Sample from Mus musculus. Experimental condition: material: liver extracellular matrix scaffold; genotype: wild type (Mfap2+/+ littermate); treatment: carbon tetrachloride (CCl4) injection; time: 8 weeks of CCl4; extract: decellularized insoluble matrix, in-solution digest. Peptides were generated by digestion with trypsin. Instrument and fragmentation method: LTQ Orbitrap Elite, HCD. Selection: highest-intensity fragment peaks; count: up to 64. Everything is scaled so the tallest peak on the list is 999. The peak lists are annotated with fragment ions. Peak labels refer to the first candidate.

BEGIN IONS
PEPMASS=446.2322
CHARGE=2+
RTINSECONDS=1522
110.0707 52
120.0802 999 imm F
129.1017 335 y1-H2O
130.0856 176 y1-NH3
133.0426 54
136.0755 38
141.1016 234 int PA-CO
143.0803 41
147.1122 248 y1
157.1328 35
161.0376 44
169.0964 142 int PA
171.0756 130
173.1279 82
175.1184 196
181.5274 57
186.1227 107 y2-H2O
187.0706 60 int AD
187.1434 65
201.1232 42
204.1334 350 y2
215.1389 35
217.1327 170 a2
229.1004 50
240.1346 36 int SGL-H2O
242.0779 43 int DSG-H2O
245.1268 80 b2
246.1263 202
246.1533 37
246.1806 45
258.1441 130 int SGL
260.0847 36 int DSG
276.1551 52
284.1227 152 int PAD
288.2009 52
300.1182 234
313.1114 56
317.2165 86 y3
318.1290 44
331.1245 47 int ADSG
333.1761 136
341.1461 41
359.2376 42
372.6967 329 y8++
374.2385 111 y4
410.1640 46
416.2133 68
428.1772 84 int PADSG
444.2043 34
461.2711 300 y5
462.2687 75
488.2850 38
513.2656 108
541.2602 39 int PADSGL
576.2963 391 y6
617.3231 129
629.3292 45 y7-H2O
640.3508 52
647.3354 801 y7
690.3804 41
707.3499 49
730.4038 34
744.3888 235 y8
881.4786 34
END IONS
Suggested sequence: FPADSGLGK (prob. 99%)
Modified residues: none
Elemental formula: C40H62N10O13
Mass error: +0.1 ppm
Bond coverage: 8 of 8
Observed mass: 890.450 Da